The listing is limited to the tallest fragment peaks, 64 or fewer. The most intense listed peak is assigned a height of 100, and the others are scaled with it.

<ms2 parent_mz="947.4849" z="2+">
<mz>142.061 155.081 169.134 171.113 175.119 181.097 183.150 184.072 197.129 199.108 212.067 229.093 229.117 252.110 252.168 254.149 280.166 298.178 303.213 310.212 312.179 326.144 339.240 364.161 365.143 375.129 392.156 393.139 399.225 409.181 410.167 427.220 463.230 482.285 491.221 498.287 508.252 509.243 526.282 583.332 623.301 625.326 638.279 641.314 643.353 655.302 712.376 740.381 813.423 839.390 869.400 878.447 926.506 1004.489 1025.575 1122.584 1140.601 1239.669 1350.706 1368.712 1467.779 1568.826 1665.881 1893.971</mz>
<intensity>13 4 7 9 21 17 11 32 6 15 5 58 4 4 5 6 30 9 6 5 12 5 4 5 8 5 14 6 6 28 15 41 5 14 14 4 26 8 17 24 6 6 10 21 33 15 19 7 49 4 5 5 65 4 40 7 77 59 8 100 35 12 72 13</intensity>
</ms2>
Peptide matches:
#1 (+57.02)-GNPTVEVDVLTETGLHR | favoured, 70%
Precursor neutral mass: 1892.955 Da
Annotated peaks: {"GL internal": 171.113, "y1": 175.119, "PT-H2O internal": 181.097, "PT internal": 199.108, "b2-NH3": 212.067, "b2": 229.093, "VE internal": 229.117, "PTV-H2O internal": 280.166, "PTV internal": 298.178, "y2": 312.179, "b3": 326.144, "b4-H2O": 409.181, "b4-NH3": 410.167, "PTVE internal": 427.220, "y4": 482.285, "b5-H2O": 508.252, "y5": 583.332, "b6-NH3": 638.279, "PTVEVD internal": 641.314, "b6": 655.302, "y6": 712.376, "y7": 813.423, "b8": 869.400, "y8": 926.506, "y9": 1025.575, "y10-H2O": 1122.584, "y10": 1140.601, "y11": 1239.669, "y12-H2O": 1350.706, "y12": 1368.712, "y13": 1467.779, "y14": 1568.826, "y15": 1665.881, "parent": 1893.971}

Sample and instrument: Derived from Verticillium dahliae JR2. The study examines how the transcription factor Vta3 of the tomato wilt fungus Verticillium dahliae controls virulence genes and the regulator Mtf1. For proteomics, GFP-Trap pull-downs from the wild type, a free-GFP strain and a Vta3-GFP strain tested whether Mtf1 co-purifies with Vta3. Recorded for this sample: strain: JR2; material: mycelium; medium: potato dextrose medium; time: 5 days growth; extract: GFP-Trap pull-down eluate. Digested with trypsin. Acquisition instrument: Q Exactive HF. Peaks come from MaxQuant's processed lists, in which most multiply charged fragments are given as 1+.